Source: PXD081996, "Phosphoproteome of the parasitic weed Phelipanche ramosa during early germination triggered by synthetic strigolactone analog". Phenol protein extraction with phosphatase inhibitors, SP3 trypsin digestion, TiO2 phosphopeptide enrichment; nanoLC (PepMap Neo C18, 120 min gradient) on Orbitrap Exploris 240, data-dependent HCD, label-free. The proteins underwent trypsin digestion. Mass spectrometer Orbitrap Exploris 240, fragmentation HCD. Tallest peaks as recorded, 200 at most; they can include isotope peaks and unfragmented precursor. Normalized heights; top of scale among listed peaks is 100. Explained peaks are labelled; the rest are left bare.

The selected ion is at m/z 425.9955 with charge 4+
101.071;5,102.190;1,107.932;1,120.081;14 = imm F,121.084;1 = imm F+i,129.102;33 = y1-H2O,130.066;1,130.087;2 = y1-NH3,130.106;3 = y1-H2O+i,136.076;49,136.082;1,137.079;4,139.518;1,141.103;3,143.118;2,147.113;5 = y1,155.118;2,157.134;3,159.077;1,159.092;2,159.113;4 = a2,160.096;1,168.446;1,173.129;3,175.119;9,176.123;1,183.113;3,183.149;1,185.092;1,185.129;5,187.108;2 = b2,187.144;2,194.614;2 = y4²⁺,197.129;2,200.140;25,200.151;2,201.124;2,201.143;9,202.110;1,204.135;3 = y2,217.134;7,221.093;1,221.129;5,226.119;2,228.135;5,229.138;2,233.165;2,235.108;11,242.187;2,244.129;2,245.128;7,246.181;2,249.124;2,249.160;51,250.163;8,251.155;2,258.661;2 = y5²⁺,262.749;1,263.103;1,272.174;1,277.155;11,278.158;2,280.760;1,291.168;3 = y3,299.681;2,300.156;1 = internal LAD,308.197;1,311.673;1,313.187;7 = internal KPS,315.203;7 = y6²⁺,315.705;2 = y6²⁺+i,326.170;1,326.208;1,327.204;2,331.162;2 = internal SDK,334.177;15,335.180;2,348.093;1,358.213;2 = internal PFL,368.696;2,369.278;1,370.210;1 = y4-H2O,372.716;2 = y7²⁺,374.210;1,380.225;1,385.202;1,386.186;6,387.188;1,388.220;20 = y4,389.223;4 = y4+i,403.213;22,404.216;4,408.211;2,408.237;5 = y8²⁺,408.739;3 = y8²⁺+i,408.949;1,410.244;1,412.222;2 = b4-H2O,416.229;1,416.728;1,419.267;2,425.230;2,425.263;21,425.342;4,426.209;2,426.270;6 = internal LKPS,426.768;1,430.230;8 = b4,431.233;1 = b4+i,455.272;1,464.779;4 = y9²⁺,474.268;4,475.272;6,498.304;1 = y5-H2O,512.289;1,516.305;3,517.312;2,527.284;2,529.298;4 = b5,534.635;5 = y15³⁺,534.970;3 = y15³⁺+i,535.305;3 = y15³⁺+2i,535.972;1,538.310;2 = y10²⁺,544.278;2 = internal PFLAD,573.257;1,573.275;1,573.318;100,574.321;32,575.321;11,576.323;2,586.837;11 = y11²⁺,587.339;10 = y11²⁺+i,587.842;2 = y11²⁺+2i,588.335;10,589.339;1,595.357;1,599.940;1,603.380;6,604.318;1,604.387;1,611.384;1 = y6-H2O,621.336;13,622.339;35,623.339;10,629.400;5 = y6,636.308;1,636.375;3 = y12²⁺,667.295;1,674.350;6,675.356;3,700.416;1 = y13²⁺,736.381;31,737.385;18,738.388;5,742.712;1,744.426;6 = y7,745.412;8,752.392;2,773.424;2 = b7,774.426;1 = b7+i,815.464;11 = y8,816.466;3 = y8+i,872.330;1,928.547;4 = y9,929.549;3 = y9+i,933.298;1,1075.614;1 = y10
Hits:
- VSDKVPFLADLKPSGK, 0.99
Modifications: none
Share of listed intensity explained: 25%
Backbone bonds with an ion: 15 of 15
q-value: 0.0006
Measured neutral mass: 1699.953 Da